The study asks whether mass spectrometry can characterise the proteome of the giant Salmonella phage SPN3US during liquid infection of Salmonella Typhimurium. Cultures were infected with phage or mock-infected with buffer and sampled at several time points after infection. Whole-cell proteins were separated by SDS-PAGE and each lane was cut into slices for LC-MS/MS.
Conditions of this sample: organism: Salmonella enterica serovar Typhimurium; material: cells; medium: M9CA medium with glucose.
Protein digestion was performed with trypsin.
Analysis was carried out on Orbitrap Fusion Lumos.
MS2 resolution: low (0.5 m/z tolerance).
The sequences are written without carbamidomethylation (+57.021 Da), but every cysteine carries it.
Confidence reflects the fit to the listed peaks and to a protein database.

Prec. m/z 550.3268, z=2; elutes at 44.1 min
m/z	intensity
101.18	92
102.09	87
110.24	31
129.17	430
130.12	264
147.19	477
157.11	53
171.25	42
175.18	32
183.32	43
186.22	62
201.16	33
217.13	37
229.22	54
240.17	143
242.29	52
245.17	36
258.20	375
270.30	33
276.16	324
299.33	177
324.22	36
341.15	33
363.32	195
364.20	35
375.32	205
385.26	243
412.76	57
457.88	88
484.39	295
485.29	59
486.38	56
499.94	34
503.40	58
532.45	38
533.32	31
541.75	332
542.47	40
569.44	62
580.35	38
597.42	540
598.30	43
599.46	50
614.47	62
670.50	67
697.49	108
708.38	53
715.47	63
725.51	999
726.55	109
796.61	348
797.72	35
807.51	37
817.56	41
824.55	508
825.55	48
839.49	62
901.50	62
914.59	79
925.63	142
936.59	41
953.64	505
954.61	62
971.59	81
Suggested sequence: RIDVLQVEK
Reliability: 99%
Monoisotopic mass: 1098.6397 Da | Precursor mass error: -0.6 ppm | Cleavages seen: 7 of 8 | Observed mass: 1098.639 Da
Explained peaks:
101.18	92	unassigned
102.09	87	unassigned
110.24	31	unassigned
129.17	430	a1 or y1-H2O
130.12	264	unassigned
147.19	477	y1
157.11	53	unassigned
171.25	42	unassigned
175.18	32	unassigned
183.32	43	unassigned
186.22	62	unassigned
201.16	33	unassigned
217.13	37	unassigned
229.22	54	unassigned
240.17	143	unassigned
242.29	52	a2
245.17	36	unassigned
258.20	375	y2-H2O
270.30	33	b2
276.16	324	y2
299.33	177	b5^2
324.22	36	unassigned
341.15	33	unassigned
363.32	195	b6^2
364.20	35	unassigned
375.32	205	y3
385.26	243	b3
412.76	57	unassigned
457.88	88	unassigned
484.39	295	b4
485.29	59	unassigned
486.38	56	unassigned
499.94	34	unassigned
503.40	58	y4
532.45	38	unassigned
533.32	31	unassigned
541.75	332	p-H2O^2
542.47	40	unassigned
569.44	62	a5
580.35	38	b5-NH3
597.42	540	b5
598.30	43	b5+i
599.46	50	y5-NH3
614.47	62	unassigned
670.50	67	unassigned
697.49	108	y6-H2O or a6
708.38	53	b6-NH3
715.47	63	y6
725.51	999	b6
726.55	109	b6+i
796.61	348	unassigned
797.72	35	unassigned
807.51	37	b7-NH3
817.56	41	unassigned
824.55	508	b7
825.55	48	b7+i
839.49	62	unassigned
901.50	62	unassigned
914.59	79	unassigned
925.63	142	y8-H2O or a8
936.59	41	b8-NH3
953.64	505	b8
954.61	62	b8+i
971.59	81	unassigned